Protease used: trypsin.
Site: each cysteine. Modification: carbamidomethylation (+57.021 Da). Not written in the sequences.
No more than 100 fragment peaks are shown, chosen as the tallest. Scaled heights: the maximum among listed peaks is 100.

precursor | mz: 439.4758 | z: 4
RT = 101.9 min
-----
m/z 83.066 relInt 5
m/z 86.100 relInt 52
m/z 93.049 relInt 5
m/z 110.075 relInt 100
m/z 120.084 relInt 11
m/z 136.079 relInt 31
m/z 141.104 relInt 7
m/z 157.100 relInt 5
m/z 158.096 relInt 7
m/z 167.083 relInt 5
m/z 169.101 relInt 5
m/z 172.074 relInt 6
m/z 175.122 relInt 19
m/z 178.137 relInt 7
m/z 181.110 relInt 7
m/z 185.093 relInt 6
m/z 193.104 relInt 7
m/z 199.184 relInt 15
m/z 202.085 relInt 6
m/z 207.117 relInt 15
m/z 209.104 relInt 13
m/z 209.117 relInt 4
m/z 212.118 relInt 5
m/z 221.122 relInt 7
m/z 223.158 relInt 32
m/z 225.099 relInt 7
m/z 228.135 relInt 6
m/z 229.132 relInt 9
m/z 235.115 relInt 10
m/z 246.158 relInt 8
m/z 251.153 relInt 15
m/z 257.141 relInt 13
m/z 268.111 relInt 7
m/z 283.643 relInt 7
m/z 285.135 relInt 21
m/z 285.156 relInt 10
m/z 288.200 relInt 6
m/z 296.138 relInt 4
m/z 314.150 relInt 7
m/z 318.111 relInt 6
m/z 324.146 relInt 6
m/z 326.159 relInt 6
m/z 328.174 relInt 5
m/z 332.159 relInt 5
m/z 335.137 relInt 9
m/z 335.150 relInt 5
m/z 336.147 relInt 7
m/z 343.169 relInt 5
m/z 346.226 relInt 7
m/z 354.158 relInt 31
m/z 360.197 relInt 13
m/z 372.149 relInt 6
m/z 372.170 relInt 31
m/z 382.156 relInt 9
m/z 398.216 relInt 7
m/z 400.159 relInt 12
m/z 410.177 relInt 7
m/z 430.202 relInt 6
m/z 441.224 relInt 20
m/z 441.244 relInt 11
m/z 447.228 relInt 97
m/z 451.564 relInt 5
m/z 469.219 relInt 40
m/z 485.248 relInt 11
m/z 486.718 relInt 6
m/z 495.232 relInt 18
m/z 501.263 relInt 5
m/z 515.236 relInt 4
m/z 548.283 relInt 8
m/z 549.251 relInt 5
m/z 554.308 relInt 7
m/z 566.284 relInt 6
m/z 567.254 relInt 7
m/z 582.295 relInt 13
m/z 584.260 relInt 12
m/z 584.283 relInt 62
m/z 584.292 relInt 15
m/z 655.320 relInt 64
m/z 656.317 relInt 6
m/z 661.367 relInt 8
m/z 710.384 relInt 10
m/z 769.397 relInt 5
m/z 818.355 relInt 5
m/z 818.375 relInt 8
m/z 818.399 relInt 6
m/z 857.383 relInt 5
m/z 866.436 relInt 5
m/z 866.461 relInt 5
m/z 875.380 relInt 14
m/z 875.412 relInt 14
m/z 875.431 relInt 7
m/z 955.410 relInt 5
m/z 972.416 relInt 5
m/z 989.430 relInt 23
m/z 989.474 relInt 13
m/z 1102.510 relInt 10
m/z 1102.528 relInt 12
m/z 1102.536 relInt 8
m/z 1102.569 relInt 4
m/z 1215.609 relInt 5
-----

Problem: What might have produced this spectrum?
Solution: APSFHIINGYAHSNAR
Probability correct: 0.99
Alternatives: none

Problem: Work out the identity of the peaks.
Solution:
- y4, 447.23
- y6, 655.32
- int PSFH, 469.22
- y1, 175.12
- y9(2+), 495.23
- y5, 584.29
- y8, 875.41
- y3, 360.20
- y9, 989.47
- int SFHI, 485.25
- int ING, 285.16
- y2-17, 229.13
- int NGY, 335.14
- y2, 246.16
- y10, 1102.54
- int FHI, 398.22
- y5-18(2+), 283.64
- y5-17, 567.25
- a2, 141.10
- int AHSN, 410.18
- int PSF-18, 314.15
- y5-18, 566.28
- y9-17(2+), 486.72
- y4-17, 430.20
- a3, 228.14
- y7, 818.40
- y3-17, 343.17
- y9-17, 972.42
- int PSF, 332.16
- y12(3+), 451.56
- y11, 1215.61
- int AHS, 296.14

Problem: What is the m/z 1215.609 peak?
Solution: The peak at m/z 1215.609 is y11: the last 11 residues (IINGYAHSNAR), charge 1+.

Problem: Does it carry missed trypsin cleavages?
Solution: It has none.

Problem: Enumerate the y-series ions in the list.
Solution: y1, y2, y3, y4, y5, y6, y7, y8, y9, y10, y11 and y12.